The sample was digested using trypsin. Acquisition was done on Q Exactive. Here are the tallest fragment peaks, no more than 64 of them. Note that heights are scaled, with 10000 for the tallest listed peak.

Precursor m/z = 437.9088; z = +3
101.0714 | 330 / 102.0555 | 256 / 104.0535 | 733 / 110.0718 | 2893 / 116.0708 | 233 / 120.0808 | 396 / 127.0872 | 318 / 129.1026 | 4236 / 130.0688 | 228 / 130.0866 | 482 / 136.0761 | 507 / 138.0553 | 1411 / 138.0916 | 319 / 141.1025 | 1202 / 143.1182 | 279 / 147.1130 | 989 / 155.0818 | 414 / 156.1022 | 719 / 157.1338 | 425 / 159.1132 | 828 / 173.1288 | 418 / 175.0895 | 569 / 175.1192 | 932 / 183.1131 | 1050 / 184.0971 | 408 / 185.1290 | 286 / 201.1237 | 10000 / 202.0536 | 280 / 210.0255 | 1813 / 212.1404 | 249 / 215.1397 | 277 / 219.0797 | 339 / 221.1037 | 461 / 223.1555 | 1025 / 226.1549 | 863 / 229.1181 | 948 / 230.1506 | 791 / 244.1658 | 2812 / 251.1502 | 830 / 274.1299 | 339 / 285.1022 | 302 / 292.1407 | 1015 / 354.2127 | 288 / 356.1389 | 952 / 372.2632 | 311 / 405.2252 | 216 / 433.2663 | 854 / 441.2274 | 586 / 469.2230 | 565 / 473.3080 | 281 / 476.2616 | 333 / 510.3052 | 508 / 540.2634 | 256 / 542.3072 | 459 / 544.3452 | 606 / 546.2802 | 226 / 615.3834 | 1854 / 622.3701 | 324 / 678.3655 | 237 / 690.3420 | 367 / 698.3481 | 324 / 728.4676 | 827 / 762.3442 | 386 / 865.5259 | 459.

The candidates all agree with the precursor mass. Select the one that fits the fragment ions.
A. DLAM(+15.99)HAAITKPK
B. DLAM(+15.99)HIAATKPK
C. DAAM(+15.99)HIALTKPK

Option B. Counting the matched b and y ions gives 9 for A, 11 for B and 4 for C.

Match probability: 99%
Labelled peaks: {"147.1130": "y1", "244.1658": "y2", "372.2632": "y3", "473.3080": "y4", "544.3452": "y5", "615.3834": "y6", "728.4676": "y7", "865.5259": "y8", "433.2663": "y8²⁺", "542.3072": "y10²⁺", "229.1181": "b2", "129.1026": "y1-H2O", "130.0866": "y1-NH3", "226.1549": "y2-H2O", "510.3052": "y10-CH4SO²⁺", "201.1237": "a2", "157.1338": "internal-LA-CO", "185.1290": "internal-LA", "212.1404": "internal-TK-H2O", "219.0797": "internal-AM(+15.99)", "223.1555": "internal-HI-CO", "230.1506": "internal-TK", "251.1502": "internal-HI", "285.1022": "internal-M(+15.99)H", "356.1389": "internal-AM(+15.99)H", "469.2230": "internal-LAM(+15.99)H", "104.0535": "imm. M", "110.0718": "imm. H"}